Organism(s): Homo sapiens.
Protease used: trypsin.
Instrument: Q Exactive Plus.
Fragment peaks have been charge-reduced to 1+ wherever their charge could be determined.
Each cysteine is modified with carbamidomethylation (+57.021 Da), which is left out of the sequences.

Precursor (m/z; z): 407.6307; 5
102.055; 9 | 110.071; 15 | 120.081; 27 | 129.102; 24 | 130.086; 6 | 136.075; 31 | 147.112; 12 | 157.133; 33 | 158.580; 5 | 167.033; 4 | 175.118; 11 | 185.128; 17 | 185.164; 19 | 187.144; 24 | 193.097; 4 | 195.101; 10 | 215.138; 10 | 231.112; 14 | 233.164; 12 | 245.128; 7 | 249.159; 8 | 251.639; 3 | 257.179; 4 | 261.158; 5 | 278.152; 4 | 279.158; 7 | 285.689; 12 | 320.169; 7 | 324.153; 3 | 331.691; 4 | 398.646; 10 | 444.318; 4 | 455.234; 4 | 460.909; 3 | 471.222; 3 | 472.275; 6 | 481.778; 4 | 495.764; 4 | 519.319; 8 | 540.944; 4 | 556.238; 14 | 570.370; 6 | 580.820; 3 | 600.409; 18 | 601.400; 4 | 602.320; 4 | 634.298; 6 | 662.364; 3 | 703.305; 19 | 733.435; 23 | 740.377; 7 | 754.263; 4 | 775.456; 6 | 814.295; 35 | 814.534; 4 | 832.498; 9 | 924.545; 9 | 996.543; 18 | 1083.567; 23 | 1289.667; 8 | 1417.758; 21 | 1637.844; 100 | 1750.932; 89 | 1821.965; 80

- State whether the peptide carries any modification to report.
  None to report.

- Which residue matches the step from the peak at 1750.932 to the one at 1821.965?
  The residue mass of alanine (A) is 71.037, which matches the gap of 71.033.

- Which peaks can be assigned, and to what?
  175.118 (y1), 251.639 (y4^2), 320.169 (y5^2), 740.377 (y6), 495.764 (y8^2), 580.820 (y10^2), 1289.667 (y11), 1417.758 (y12), 1637.844 (y14), 1750.932 (y15), 1821.965 (y16), 185.164 (a2), 157.133 (internal-LA-CO), 185.128 (internal-LA), 187.144 (internal-LT-CO), 215.138 (internal-LT), 102.055 (E immonium), 110.071 (H immonium), 136.075 (Y immonium)

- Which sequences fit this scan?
  VLALGYKELGHLTHQQAR
How sure: 99%